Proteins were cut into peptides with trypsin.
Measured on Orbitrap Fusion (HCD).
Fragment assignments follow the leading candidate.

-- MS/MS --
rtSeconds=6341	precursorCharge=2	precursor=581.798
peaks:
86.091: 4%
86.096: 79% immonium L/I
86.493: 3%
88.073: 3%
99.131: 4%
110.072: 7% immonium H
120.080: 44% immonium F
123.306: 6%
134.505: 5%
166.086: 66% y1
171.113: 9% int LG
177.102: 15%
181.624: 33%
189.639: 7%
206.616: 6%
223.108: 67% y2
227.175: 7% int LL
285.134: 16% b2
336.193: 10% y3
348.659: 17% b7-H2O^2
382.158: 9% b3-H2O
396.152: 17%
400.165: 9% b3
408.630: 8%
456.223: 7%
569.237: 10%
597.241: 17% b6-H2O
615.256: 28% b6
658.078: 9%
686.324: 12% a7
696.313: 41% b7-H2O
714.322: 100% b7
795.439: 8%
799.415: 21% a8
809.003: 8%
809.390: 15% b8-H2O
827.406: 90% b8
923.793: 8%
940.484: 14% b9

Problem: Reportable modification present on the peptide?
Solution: The answer is no.

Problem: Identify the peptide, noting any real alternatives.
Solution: HFDAGSVLLGF
Confidence: confident
Not ruled out: none found

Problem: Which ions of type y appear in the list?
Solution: y1, y2 and y3.

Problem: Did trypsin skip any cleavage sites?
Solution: None present.

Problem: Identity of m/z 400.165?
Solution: At m/z 400.165: b3, corresponding to the first 3 residues (HFD), charge 1+.

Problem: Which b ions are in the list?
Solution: b2, b3, b6, b7, b8 and b9.